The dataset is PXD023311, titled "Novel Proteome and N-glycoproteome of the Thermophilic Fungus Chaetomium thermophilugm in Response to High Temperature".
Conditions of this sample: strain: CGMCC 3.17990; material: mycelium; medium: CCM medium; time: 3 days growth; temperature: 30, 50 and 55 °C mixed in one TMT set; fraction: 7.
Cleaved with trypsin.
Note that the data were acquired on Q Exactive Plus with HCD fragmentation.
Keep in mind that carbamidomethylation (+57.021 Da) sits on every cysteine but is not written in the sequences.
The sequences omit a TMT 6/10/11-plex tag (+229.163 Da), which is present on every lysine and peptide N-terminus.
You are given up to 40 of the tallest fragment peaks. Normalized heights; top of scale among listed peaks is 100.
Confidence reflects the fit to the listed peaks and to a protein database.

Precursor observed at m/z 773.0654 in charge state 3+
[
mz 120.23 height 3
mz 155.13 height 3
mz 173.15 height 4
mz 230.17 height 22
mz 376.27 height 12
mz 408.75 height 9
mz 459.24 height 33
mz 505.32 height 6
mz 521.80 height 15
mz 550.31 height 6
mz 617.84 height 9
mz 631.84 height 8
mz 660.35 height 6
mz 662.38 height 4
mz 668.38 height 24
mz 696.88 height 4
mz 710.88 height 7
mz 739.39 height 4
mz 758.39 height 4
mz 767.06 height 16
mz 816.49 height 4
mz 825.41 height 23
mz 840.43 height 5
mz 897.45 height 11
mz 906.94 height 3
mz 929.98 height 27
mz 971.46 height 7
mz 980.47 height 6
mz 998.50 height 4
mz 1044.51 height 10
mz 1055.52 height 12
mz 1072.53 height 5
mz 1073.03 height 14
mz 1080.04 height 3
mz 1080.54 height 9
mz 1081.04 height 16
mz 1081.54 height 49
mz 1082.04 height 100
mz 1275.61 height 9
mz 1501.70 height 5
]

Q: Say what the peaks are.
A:
ion	m/z
y1 +K	376.27
y2 +E	505.32
y3 +Y	668.38
y5 +GD	840.43
y6 +G	897.45
y7 +T	998.50
y8 +G	1055.52
y10 +GY	1275.61
y12 +PE	1501.70
y13^2 +K	929.98
b3 +GGD	459.24
b4 +K	816.49
b4^2	408.75
b6^2 +PE	521.80
b7^2 +G	550.31
b8^2 +Y	631.84
b9^2 +G	660.35
b10^2 +T	710.88
b11^2 +G	739.39
b13^2 +GD	825.41
b14^2 +Y	906.94
b15^2 +E	971.46
prec-18^3	767.06
cleaved tag	230.17

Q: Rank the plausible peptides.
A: GGDKPEGYGTGGDYEK
Confidence: confident, 99%

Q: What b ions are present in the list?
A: b3, b4, b6, b7, b8, b9, b10, b11, b13, b14 and b15.

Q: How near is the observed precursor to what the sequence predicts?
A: The error is -4.3 ppm relative to the theoretical m/z of 773.0687.